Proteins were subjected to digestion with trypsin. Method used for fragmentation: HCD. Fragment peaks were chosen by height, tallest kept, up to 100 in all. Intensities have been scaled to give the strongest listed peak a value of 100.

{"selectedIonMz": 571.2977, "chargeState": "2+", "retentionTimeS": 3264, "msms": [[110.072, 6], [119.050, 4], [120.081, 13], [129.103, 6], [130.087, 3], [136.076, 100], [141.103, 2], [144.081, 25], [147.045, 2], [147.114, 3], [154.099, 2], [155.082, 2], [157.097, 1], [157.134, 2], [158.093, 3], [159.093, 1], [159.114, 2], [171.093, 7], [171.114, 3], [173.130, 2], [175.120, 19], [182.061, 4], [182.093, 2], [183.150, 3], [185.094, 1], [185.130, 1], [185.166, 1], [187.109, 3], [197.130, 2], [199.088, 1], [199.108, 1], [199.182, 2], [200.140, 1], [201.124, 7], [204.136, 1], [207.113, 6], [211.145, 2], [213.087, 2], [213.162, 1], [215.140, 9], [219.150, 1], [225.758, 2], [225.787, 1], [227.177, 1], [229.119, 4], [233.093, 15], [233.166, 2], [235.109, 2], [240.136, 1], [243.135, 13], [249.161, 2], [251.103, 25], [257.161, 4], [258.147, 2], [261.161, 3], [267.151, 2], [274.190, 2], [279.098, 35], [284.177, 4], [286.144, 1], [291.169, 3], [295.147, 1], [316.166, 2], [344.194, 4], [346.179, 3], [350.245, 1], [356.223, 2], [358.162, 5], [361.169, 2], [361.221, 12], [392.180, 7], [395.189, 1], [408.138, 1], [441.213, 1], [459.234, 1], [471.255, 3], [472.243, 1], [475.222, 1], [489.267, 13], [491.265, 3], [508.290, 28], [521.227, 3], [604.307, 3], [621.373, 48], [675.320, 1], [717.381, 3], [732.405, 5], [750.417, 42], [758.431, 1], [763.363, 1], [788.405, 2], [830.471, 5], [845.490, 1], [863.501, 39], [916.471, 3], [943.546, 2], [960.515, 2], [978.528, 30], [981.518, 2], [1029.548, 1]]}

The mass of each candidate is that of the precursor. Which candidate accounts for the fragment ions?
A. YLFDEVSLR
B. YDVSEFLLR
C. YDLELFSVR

YDLELFSVR, labeled C. A count of matched b and y ions gives 2 for A, 4 for B and 11 for C.

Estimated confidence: very high
Marked peaks: 120.081 is imm F, 136.076 is imm Y, 158.093 is y1-NH3, 159.114 is int. SV-CO, 175.120 is y1, 187.109 is int. SV, 201.124 is int. DL-CO, 207.113 is int. FS-CO, 215.140 is int. LE-CO, 229.119 is int. DL, 233.166 is int. LF-CO, 235.109 is int. FS, 243.135 is int. LE, 251.103 is a2, 257.161 is y2-NH3, 261.161 is int. LF, 274.190 is y2, 279.098 is b2, 344.194 is y3-NH3, 358.162 is int. DLE, 361.221 is y3, 392.180 is b3, 491.265 is y4-NH3, 508.290 is y4, 521.227 is b4, 621.373 is y5, 732.405 is y6-H2O, 750.417 is y6, 763.363 is b6-H2O, 845.490 is y7-H2O, 863.501 is y7, 960.515 is y8-H2O, 978.528 is y8